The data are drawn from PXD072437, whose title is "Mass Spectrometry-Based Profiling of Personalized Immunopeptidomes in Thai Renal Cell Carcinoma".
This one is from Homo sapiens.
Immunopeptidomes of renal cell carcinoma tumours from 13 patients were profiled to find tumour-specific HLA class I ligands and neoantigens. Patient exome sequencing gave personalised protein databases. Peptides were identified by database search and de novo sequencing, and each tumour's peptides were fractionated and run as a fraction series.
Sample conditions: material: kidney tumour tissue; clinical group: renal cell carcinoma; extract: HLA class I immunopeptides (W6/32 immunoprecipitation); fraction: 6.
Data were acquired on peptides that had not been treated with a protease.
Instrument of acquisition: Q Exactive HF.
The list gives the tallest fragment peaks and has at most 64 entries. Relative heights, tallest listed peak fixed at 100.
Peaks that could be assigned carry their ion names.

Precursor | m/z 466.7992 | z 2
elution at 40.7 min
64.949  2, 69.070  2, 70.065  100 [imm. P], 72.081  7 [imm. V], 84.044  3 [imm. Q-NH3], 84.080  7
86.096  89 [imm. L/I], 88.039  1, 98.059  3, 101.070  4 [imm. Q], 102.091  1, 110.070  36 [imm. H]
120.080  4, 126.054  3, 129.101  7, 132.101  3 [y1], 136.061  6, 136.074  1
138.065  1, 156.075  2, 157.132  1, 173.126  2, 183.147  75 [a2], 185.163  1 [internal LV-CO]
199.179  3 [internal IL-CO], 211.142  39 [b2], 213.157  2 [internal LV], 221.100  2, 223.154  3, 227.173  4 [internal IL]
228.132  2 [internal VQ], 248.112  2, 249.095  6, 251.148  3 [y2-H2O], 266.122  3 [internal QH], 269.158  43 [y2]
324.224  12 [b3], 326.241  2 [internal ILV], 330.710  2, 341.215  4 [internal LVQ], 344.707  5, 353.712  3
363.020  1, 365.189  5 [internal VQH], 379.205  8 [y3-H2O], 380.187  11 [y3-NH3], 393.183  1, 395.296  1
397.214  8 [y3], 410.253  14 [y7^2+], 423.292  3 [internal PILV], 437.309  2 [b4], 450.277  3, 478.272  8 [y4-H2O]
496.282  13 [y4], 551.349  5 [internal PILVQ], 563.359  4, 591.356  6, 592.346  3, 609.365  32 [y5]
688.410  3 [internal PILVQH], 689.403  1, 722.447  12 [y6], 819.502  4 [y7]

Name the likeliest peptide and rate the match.
LPILVQHI - 99%

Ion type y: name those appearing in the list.
y1, y2, y3, y4, y5, y6 and y7.